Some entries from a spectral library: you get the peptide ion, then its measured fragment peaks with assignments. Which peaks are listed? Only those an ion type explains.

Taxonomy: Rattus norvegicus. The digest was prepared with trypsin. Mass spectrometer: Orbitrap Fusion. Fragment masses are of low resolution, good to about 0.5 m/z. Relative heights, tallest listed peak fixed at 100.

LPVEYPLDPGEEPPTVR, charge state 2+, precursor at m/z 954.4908
136.06	4	imm(Y)
175.04	8	y1
183.07	15	a2
211.10	21	b2
292.24	6	b3-H2O
310.16	9	b3
411.26	3	a4
439.29	14	b4
440.27	4	b4 iso1
569.33	28	y5
570.31	11	y5 iso1
574.38	8	a5
602.39	6	b5
698.42	4	y6
699.33	5	b6
827.40	4	y7
981.50	100	y9
982.49	37	y9 iso1
1306.70	20	y12
Confidence in the match: confident